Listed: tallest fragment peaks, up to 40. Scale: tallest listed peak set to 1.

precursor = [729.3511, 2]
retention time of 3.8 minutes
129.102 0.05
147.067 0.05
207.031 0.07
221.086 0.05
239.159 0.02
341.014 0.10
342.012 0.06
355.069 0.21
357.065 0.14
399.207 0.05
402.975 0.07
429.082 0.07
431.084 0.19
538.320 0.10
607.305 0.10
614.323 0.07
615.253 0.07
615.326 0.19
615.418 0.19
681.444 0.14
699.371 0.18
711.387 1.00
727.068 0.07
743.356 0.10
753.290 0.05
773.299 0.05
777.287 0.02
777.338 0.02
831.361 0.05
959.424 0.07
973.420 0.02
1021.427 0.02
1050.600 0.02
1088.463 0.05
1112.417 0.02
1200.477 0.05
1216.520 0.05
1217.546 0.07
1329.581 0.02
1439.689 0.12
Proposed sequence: KIQEEDQTSSHR
Certainty: probable, 90%
PTMs: none
Formula: C58H96N20O24
Calculated monoisotopic mass: 1456.6906 Da
Error: -2.0 ppm
Matched intensity: 8%
Bond coverage: 6 of 11
Neutral mass: 1456.688 Da
Residues whose order the peaks leave open: E5-D6, Q7-S9, S10-R12
Marked peaks:
399.207: y3
743.356: b6
959.424: y8
1088.463: y9
1216.520: y10
1329.581: y11

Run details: The peptides result from digestion with trypsin. Source instrument: TripleTOF 6600+.